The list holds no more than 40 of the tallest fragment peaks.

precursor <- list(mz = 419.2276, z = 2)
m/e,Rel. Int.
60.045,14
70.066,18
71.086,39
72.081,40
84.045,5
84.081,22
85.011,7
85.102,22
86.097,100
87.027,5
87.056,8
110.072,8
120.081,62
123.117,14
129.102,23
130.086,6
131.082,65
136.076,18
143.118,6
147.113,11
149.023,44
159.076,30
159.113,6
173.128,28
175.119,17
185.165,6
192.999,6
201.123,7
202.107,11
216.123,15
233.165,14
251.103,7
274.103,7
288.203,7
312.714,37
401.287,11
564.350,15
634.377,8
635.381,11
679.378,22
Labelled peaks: 175.119: y1, 288.203: y2, 401.287: y3, 564.350: y4, 679.378: y5, 159.076: b2, 274.103: b3, 60.045: a1, 131.082: a2, 86.097: imm L/I, 136.076: imm Y
Rank 1: SADYILR - almost certain
Calculated monoisotopic mass: 836.4392 Da
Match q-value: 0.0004

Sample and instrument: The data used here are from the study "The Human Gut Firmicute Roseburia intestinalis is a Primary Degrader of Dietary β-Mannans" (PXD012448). The sample analysed here came from Roseburia intestinalis L1-82. Mid-exponential cultures; bead-beating lysis, TCA precipitation, SDS-PAGE cut into five slices, in-gel tryptic digestion, C18 ZipTip desalting; nanoLC-MS/MS on Q Exactive; MaxQuant label-free quantification. Sample conditions: strain: L1-82; genome: PRJNA30005; medium: YCFA with 0.5% acetylated galactoglucomannan; time: mid-exponential phase. The digestion used trypsin. Precursors were fragmented using HCD; instrument: Q Exactive.